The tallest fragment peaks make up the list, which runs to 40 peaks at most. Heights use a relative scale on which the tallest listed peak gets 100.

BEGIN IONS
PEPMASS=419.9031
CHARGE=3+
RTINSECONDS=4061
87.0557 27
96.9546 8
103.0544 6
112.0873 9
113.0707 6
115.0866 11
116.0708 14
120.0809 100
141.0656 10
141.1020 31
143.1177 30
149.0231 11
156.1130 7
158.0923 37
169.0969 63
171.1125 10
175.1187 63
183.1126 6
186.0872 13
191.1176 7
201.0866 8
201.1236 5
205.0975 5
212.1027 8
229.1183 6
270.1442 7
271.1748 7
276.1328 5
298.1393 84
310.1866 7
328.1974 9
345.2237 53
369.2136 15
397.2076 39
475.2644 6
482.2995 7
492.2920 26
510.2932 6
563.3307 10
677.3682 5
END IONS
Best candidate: PAEVLANAFGLR
Certainty: 99%
Mods: none
Formula: C57H92N16O16
Calculated monoisotopic mass: 1256.6877 Da
Precursor error: -0.2 ppm
Matched intensity: 87%
Observed mass: 1256.687 Da
Peptide ends: one end was not made by the enzyme
Peak annotations: {"imm F": 120.0809, "b3": 298.1393, "y1": 175.1187, "b2": 169.0969, "y3": 345.2237, "b4": 397.2076, "y1-17": 158.0923, "a2": 141.1020, "internal-GL-28": 143.1177, "imm N": 87.0557, "y4": 492.2920, "a4": 369.2136, "internal-AN": 186.0872, "internal-GL": 171.1125, "y5": 563.3307, "y3-17": 328.1974, "imm R-17": 112.0873, "internal-AE": 201.0866, "a5": 482.2995, "y2-17": 271.1748, "a3": 270.1442, "internal-EV": 229.1183, "b5": 510.2932, "y4-17": 475.2644, "y6": 677.3682, "internal-EV-28": 201.1236, "internal-FG": 205.0975, "internal-AFG": 276.1328}

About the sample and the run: The proteins were cleaved with trypsin. Fragmentation used: HCD.